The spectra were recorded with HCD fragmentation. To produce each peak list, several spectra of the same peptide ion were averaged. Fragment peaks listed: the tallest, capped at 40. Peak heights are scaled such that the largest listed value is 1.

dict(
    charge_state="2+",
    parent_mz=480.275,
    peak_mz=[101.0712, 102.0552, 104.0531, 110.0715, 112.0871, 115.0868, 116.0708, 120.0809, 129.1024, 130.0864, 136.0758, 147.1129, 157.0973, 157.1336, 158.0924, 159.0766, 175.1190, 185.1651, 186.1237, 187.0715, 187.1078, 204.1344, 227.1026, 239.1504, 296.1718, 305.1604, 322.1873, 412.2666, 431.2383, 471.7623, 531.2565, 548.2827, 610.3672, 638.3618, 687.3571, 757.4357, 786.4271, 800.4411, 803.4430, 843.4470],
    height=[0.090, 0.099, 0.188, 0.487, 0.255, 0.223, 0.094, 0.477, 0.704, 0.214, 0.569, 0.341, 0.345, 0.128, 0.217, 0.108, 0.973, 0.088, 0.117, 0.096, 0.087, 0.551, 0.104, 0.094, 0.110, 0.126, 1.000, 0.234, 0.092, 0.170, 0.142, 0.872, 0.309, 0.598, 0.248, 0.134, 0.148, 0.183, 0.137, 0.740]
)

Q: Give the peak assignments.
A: {"y1 +R": 175.1190, "y2 +F": 322.1873, "y4 +PE": 548.2827, "b2 +VG": 157.0973, "b4 +VR": 412.2666, "b6 +PE": 638.3618, "y1-NH3": 158.0924, "y2-NH3": 305.1604, "y4-NH3": 531.2565, "y5-NH3": 687.3571, "y6-NH3": 786.4271, "y7-NH3": 843.4470, "a2": 129.1024, "a6": 610.3672, "parent-NH3++": 471.7623, "int. PE": 227.1026, "imm. E": 102.0552, "imm. R-NH3": 112.0871, "imm. F": 120.0809}

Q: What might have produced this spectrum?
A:
#1 VGVRPEFR, confident